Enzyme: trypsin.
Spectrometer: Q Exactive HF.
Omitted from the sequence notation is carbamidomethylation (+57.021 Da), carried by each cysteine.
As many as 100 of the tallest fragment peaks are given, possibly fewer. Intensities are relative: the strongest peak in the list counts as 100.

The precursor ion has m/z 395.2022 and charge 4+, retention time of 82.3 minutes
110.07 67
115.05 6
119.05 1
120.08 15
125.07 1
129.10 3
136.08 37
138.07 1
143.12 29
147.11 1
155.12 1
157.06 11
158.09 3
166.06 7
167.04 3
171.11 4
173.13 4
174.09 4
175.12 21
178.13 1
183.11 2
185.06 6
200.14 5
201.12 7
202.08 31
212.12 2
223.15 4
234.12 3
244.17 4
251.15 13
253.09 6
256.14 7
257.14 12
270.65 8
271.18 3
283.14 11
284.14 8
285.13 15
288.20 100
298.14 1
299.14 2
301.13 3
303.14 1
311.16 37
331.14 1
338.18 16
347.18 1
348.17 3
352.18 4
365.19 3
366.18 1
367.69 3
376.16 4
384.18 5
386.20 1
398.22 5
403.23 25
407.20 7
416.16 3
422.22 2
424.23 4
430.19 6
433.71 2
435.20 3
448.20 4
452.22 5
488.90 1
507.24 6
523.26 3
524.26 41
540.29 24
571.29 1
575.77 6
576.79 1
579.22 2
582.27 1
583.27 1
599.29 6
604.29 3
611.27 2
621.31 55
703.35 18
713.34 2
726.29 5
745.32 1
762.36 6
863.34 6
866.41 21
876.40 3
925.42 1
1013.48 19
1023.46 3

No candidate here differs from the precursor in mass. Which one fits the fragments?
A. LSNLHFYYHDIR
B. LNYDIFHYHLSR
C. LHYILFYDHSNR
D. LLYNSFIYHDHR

Answer: A
Series b and y, matched ions: 15 for A, 4 for B, 3 for C and 2 for D.

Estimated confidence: high, 99%
Fragment annotation: y2 = 288.20, imm H = 110.07, imm Y = 136.08, internal SN = 202.08, y3 = 403.23, y4 = 540.29, y6 = 866.41, y1 = 175.12, y7 = 1013.48, y5 = 703.35, internal HF = 285.13, imm F = 120.08, internal LH = 251.15, internal HF-CO = 257.14, y4^2+ = 270.65, b2 = 201.12, y8^2+ = 575.77, y7^2+ = 507.24, internal HD = 253.09, internal SNLH = 452.22, y8^3+ = 384.18, internal LHF = 398.22, internal HFY = 448.20, internal SN-CO = 174.09, internal LH-CO = 223.15, y5^2+ = 352.18, a2 = 173.13, internal YHD = 416.16, y2-NH3 = 271.18, internal NLH = 365.19, internal YH = 301.13, y1-NH3 = 158.09, y4-NH3 = 523.26, y6^2+ = 433.71, internal YYHD = 579.22, b2-H2O = 183.11, b3-NH3 = 298.14, y11^3+ = 488.90, internal HDI = 366.18, y3-NH3 = 386.20